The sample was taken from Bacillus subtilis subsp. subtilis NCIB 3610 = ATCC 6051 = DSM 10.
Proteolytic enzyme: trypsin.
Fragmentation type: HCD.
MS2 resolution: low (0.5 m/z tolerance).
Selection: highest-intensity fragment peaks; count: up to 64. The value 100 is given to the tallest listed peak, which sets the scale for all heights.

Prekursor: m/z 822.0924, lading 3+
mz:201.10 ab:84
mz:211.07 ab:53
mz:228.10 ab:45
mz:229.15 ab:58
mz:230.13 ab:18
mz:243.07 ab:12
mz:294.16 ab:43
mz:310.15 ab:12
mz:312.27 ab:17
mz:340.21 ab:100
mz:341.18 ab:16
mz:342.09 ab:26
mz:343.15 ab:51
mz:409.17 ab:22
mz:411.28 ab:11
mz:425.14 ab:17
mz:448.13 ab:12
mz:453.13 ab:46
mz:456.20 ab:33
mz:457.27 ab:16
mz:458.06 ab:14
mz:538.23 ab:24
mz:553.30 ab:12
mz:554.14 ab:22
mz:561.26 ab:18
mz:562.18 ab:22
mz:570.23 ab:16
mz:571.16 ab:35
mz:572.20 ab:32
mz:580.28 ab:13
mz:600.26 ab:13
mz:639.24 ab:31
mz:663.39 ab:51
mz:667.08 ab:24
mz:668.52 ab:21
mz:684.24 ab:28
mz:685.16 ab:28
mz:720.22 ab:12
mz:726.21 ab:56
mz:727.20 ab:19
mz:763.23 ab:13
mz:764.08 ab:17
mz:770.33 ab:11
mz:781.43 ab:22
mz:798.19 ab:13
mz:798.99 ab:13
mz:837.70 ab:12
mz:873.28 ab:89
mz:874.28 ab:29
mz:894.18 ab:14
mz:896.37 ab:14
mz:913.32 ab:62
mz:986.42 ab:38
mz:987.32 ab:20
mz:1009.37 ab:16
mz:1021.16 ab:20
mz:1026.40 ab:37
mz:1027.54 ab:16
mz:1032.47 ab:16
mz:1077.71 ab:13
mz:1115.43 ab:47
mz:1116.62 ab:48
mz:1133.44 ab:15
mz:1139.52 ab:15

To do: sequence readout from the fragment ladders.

The uncharged mass of the precursor at m/z 822.0924 (3+) is 2463.255 Da.

Start at 19.018 (water plus a proton) and follow the y series from the C-terminus:
y2 294.16: +275.14 = maybe C(+57.02) + D, or F + K/Q, or K/Q + M(+15.99); order not shown
y3 409.17: +115.01 = D
y4 538.23: +129.06 = E
y5 639.24: +101.01 = T
y6 726.21: +86.97 = S
y7 873.28: +147.07 = F
y8 986.42: +113.14 = L/I
y9 1115.43: +129.01 = E
From the end of the y ladder to the whole peptide (MH+): 1348.83 = a gap of unknown composition

b-ion ladder, read starting at the N-terminus, from a single proton (1.007):
b2 229.15: +228.14 = maybe D + L/I, or E + V, or M + P, or N + N; order not shown
b3 342.09: +112.94 = L/I
b4 456.20: +114.11 = N
b5 571.16: +114.96 = D
b6 684.24: +113.08 = L/I
b7 798.19: +113.95 = N
b8 913.32: +115.13 = D
b9 1026.40: +113.08 = L/I
b10 1139.52: +113.12 = L/I

The complement of y 1115.43 lies 210.32 from b 1139.52: maybe L/I + P; order not shown

That gives [228.14]LNDLNDLL[210.32]ELFSTED[275.14]; these steps do not settle the rest. I and L are not distinguished.

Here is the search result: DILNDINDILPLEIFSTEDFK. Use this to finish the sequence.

Gap 228.14 -> DI (228.111)
Gap 210.32 -> PL (210.137)
Gap 275.14 -> FK (275.163)
The whole peptide comes to 2463.242 Da, against 2463.255 measured.

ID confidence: secure, 99%
Interpreted peaks: a2 (201.10); b2 (229.15); y2 (294.16); b3 (342.09); y3 (409.17); b4 (456.20); y4 (538.23); b5-NH3 (554.14); b10-H2O²⁺ (561.26); b10²⁺ (570.23); b5 (571.16); y5 (639.24); y11²⁺ (663.39); b6 (684.24); y6 (726.21); y6+i (727.20); a7 (770.33); b7 (798.19); y7 (873.28); y7+i (874.28); b8 (913.32); y8 (986.42); y8+i (987.32); b9-NH3 (1009.37); b9 (1026.40); b9+i (1027.54); y9 (1115.43); b10 (1139.52)